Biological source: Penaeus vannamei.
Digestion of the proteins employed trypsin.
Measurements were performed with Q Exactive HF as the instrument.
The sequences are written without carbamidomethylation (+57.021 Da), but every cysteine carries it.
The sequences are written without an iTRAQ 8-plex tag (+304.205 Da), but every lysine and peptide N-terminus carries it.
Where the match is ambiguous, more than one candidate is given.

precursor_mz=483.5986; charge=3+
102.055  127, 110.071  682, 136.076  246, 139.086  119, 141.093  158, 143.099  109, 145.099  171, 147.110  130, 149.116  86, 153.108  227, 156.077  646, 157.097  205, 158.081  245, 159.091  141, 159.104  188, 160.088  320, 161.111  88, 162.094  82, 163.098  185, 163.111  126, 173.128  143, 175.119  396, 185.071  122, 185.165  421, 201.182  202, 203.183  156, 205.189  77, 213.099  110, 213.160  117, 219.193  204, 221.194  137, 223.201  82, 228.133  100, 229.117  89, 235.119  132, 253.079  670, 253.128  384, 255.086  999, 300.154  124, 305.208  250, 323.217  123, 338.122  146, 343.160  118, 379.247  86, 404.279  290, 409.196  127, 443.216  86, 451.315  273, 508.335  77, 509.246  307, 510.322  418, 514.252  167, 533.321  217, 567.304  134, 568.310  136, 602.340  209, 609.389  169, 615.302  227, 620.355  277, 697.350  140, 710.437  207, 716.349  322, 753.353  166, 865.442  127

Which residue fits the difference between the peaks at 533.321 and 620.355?
With a residue mass of 87.032, serine (S) matches the gap of 87.034.

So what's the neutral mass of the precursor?
Result 1447.774 Da; calc: (m/z − 1.00728) × 3.

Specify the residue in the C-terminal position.
R (arginine).

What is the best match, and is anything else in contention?
VESITTAMHR
Match probability: 99%

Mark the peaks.
imm E 102.06; imm H 110.07; y(1) 175.12; b(1) 404.28; y(3) 443.22; y(4) 514.25; b(2) 533.32; b(3)-H2O 602.34; y(5) 615.30; b(3) 620.36; y(6) 716.35

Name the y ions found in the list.
y1, y3, y4, y5 and y6.